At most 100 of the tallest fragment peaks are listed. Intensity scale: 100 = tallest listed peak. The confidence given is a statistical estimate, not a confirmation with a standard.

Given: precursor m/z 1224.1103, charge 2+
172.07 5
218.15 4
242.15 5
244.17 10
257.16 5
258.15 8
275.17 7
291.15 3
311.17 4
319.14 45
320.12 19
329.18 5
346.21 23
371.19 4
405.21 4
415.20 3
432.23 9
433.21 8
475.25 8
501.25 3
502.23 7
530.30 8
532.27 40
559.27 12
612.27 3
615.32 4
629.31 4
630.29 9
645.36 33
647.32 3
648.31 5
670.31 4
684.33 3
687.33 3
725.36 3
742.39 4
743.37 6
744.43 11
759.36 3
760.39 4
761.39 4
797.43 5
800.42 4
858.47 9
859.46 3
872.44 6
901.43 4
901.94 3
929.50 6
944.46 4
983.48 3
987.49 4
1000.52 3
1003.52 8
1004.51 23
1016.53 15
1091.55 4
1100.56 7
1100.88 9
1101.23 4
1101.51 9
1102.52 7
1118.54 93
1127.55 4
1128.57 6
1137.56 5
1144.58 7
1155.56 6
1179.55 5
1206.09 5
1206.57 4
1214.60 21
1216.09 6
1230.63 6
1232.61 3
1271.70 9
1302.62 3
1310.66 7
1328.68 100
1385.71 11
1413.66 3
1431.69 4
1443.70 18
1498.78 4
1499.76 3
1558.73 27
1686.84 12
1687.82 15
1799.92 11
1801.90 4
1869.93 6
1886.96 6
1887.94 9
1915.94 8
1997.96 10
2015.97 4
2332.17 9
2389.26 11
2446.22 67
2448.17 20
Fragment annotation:
mz,ion
172.07,b2
242.15,IQ internal
257.16,y2-H2O
258.15,y2-NH3
275.17,y2
291.15,a3
319.14,b3
329.18,y3-NH3
346.21,y3
415.20,b4-NH3
432.23,b4
475.25,y4
532.27,y5
629.31,b6-H2O
630.29,b6-NH3
645.36,y6
647.32,b6
742.39,b7-H2O
743.37,b7-NH3
744.43,y7
759.36,b14^2+
760.39,b7
761.39,b7 isotope
858.47,y8
901.43,b17^2+
929.50,y9
1003.52,b9
1016.53,y10
1101.51,b10-NH3
1118.54,b10
1127.55,y11-NH3
1144.58,y11
1214.60,p-H2O^2+
1302.62,b12
1310.66,y13-H2O
1328.68,y13
1413.66,b13-NH3
1443.70,y14
1558.73,y15
1686.84,y16
1799.92,y17
1869.93,y18-NH3
1886.96,y18
1997.96,y19-NH3
2332.17,y22
2446.22,p
Proposed sequence: NGFIQSLKDDPSQSANVLGEAQK at M+1
Probability correct: 90%
Other possibilities: none
PTMs: none
Calculated monoisotopic mass: 2445.2136 Da
Bonds covered: 20 of 22
Protein: Immunoglobulin G-binding protein A (spa, P38507)
Protein positions: 62-84
Measured neutral mass: 2446.206 Da (M+1 peak)
Stretches of unproven order: P11-S12, Q22-K23

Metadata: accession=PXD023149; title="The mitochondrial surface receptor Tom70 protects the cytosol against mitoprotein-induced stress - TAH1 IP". Taxonomy: Saccharomyces cerevisiae. Sample details: material: cell lysate; extract: GFP-Trap immunoprecipitate. Cleavage enzyme: trypsin. The data come from Q Exactive HF. Fragment peaks have been charge-reduced to 1+ wherever their charge could be determined.